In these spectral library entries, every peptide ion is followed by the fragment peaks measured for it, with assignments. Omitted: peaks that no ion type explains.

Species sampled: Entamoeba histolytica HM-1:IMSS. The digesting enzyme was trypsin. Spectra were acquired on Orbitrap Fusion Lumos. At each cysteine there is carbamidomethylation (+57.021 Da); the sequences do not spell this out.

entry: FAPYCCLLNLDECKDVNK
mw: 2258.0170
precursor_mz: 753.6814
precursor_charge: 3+
peak_mz: [1347.656,1234.572,1217.548,1120.538,1020.962,1007.445,989.441,972.431,892.416,890.903,811.393,810.896,807.355,763.377,694.268,681.311,680.977,603.347,581.185,475.252,437.709,434.152,421.156,360.224,261.156,219.113,191.118]
y: [31,49,14,37,15,60,12,19,41,34,26,19,39,22,55,60,42,15,34,26,16,27,29,22,45,39,100]
assignment: ["y11","y10","y10-NH3","y9","y16 2+","y8","y8-H2O","y15 2+","y7","y14 2+","y13 2+ 13C","y13 2+","internal PYCCLL","y6","internal PYCCL","y16 3+ 13C","y16 3+","y5","internal PYCC","y4","y7-H2O 2+","internal CCL","internal PYC","y3","y2","b2","a2"]
Match probability: 0.99

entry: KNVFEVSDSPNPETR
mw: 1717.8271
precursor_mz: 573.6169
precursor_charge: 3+
peak_mz: [1006.486,1002.449,988.476,919.454,915.418,800.387,717.393,713.357,618.323,616.304,502.262,357.182,276.167,251.635,175.119]
y: [16,15,11,21,15,22,26,69,34,25,100,29,20,24,42]
assignment: ["b9","y9","b9-H2O","b8","y8","y7","b6","y6","b5","y5","y4","y6 2+","y2","y4 2+","y1"]
Match probability: 0.99

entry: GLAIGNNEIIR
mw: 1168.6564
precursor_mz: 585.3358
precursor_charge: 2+
peak_mz: [999.557,928.520,815.436,798.408,758.415,741.390,644.373,530.329,415.157,401.287,288.202,270.193,244.092,242.150,185.128,175.119,171.113,157.133,143.118]
y: [20,24,100,6,12,2,7,3,2,5,4,2,2,35,5,17,39,19,35]
assignment: ["y9","y8","y7","y7-NH3","y6","y6-NH3","y5","y4","internal GNNE","y3","y2","y2-H2O","internal NE","b3","internal LA","y1","b2","internal LA-CO","a2"]
Match probability: 0.99